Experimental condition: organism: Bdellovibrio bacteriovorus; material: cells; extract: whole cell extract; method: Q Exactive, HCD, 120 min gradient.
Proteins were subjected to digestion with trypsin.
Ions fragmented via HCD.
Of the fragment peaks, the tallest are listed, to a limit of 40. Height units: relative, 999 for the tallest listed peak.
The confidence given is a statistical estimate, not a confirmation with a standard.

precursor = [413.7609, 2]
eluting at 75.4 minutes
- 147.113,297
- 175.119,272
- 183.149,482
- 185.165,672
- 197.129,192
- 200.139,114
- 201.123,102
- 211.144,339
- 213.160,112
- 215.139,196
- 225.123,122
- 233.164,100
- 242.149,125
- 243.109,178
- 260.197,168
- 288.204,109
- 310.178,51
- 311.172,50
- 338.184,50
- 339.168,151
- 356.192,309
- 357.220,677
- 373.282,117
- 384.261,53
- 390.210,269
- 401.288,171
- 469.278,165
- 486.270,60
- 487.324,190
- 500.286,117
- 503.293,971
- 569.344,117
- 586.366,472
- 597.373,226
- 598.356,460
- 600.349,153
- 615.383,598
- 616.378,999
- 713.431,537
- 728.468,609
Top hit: LPLLQSR (0.99)
Calculated monoisotopic mass: 825.5072 Da; Precursor mass error: +0.0 ppm; Protein: Uncharacterized protein (B9G79_09395, A0A1Z3N8G7); Taxon: Bdellovibrio bacteriovorus; Precursor neutral mass: 825.507 Da; Stretches of unproven order: Q5-S6
Annotation:
mz,ion
175.119,y(1)
390.210,y(3)
503.293,y(4)
616.378,y(5)
713.431,y(6)
357.220,y(6)(2+)
211.144,b(2)
486.270,y(4)-NH3
183.149,a(2)
242.149,internal-LQ